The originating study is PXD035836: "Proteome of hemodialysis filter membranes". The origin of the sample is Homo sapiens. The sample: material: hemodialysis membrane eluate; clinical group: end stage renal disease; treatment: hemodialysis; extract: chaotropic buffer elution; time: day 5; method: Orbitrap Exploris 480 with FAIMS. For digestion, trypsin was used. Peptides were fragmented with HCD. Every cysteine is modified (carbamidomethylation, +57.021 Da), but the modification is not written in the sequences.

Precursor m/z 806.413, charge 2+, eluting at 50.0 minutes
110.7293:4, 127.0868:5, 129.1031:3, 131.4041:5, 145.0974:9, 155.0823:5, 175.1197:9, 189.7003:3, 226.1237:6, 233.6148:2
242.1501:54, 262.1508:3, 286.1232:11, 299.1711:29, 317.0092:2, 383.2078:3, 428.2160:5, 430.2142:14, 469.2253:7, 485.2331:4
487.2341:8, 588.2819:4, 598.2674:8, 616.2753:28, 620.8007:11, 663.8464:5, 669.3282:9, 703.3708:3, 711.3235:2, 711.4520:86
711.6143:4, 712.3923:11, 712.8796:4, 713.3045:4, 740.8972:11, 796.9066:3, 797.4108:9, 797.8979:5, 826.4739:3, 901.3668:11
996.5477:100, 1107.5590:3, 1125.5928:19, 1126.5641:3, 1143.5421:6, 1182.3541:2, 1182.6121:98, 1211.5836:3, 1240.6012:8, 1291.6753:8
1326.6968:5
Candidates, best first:
1. MGP(ox)KGEP(ox)GDPVNLLR: 0.30
2. M(ox)GPKGEP(ox)GDPVNLLR: 0.05
3. anything else: 0.65
Too few site-determining ions to place the modification firmly.
Measured neutral mass: 1610.811 Da
Marked peaks, taking the likeliest candidate:
ion	m/z
y(9)	996.5477
y(11)	1182.6121
y(6)	711.4520
int P(ox)K	242.1501
int GP(ox)K	299.1711
b(6)	616.2753
y(10)	1125.5928
b(4)	430.2142
b(9)	901.3668
y(14)(2+)	740.8972
y(13)(2+)	712.3923
prec-H2O(2+)	797.4108
y(1)	175.1197
b(5)	487.2341
b(6)-H2O	598.2674
b(5)-H2O	469.2253
prec-NH3(2+)	797.8979
int P(ox)KGE	428.2160
a(6)	588.2819
y(7)	826.4739
y(13)-H2O(2+)	703.3708
b(7)-H2O	711.3235